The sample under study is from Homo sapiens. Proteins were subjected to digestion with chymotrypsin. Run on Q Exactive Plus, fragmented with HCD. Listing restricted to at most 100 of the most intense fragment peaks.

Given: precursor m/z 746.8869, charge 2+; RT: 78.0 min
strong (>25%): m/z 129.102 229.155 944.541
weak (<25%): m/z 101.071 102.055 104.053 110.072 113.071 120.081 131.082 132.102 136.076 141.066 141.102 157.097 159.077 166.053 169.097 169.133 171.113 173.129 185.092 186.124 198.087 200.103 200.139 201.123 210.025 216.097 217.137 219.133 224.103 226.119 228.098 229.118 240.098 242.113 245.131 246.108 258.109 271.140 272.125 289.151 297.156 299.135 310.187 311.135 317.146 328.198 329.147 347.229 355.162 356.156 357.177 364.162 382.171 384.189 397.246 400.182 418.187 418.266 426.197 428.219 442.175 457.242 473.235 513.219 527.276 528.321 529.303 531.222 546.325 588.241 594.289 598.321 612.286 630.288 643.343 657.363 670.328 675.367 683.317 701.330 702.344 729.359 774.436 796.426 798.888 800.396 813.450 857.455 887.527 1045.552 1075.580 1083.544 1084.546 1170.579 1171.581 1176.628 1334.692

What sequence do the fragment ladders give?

Precursor at m/z 746.8869 and 2+, hence neutral mass 1491.759 Da.

Take water plus a proton (19.018) as the start and read the y series from the C-terminus:
y1 132.102: +113.084 = L/I
y2 219.133: +87.031 = S
y3 347.229: +128.096 = K
y4 418.266: +71.037 = A
y5 546.325: +128.059 = Q
y6 675.367: +129.042 = E
y7 774.436: +99.069 = V
y8 887.527: +113.091 = L/I
y9 944.541: +57.014 = G
y10 1075.580: +131.039 = M
y11 1176.628: +101.048 = T
y13 1334.692: +158.064 = a gap that could be A + S, or G + T
From the last y ion to the whole peptide (MH+): 158.07 = a gap that could be A + S, or G + T

b ions read from the N-terminal end; the starting point is a proton (1.007):
b2 159.077: +158.070 = a gap that could be A + S, or G + T
b3 216.097: +57.020 = G
b4 317.146: +101.049 = T

Partial sequence: <gap 158.070>GTTMGLVEQAKSL. I and L are not distinguished.

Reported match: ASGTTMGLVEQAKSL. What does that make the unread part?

158.070: AS, 158.069 by calculation
Peptide mass: 1491.760 Da (calculated).

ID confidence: very high, 99%
Annotation:
944.541  y9+
347.229  y3+
675.367  y6+
1075.580  y10+
774.436  y7+
1176.628  y11+
418.266  y4+
400.182  b5-H2O+
159.077  b2+
198.087  b3-H2O+
131.082  a2+
219.133  y2+
299.135  b4-H2O+
546.325  y5+
329.147  internal EQA
531.222  b6-H2O+
317.146  b4+
311.135  internal EQA-H2O
701.330  b8-H2O+
228.098  internal SGT-H2O
887.527  y8+
216.097  b3+
529.303  y5-NH3+
101.071  Imm-Q
328.198  internal QAK
132.102  y1+
357.177  internal VEQ
1334.692  y13+
141.066  b2-H2O+
800.396  b9-H2O+
246.108  internal SGT
201.123  y2-H2O+
104.053  Imm-M
588.241  b7-H2O+
457.242  internal EQAK
102.055  Imm-E
289.151  a4+